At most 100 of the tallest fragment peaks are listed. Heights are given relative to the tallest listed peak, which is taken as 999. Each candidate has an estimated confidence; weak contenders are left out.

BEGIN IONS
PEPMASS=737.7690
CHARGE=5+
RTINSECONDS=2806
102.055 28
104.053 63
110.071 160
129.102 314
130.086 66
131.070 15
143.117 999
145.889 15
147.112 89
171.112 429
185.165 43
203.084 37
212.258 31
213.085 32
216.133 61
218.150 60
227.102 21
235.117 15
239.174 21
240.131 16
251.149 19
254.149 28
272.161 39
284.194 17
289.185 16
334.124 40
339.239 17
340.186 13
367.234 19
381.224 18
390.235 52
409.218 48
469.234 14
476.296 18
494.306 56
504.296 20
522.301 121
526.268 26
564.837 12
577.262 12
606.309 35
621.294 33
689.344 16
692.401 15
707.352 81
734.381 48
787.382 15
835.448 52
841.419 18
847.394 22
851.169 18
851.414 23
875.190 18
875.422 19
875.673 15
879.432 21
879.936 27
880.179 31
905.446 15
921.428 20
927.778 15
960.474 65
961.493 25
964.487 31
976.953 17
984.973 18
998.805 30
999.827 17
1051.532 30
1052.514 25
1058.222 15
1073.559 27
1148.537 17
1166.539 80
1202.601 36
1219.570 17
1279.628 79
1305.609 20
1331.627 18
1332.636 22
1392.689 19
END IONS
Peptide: AVLGTIHPDPEIEESKQETSMILDSEKTSETAAK
Assignment confidence: probable, 90%
Elemental formula: C156H258N40O60S
Calculated monoisotopic mass: 3683.8088 Da
Mass error: -0.0 ppm
Matched intensity: 71%
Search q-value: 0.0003
Organism: Homo sapiens
Measured neutral mass: 3683.809 Da
Peaks accounted for:
| m/z | ion |
|---|---|
| 102.055 | imm E |
| 104.053 | imm M |
| 110.071 | imm H |
| 129.102 | y(1)-H2O |
| 130.086 | y(1)-NH3 |
| 143.117 | a(2) |
| 147.112 | y(1) |
| 171.112 | b(2) |
| 213.085 | internal PD |
| 216.133 | internal SK |
| 218.150 | y(2) |
| 227.102 | internal PE |
| 235.117 | internal HP |
| 251.149 | internal IH |
| 272.161 | y(3)-NH3 |
| 284.194 | b(3) |
| 289.185 | y(3) |
| 340.186 | internal PEI |
| 390.235 | y(4) |
| 409.218 | y(8)-H2O++ |
| 526.268 | y(10)++ |
| 606.309 | y(6) |
| 689.344 | y(7)-H2O |
| 692.401 | b(7) |
| 707.352 | y(7) |
| 835.448 | y(8) |
| 927.778 | y(25)+++ |
| 964.487 | y(9) |
| 984.973 | y(18)++ |
| 1051.532 | y(10) |
| 1148.537 | y(11)-H2O |
| 1166.539 | y(11) |
| 1279.628 | y(12) |

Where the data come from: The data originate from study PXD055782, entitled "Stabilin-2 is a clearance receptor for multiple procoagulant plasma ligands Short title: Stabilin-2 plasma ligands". This sample is of Homo sapiens origin. Sample conditions: material: cultured cells incubated with human plasma; treatment: human plasma and biotin (TurboID proximity labeling); extract: streptavidin pull-down of biotinylated proteins. The protease here was trypsin. Spectra from Q Exactive, fragmentation method HCD.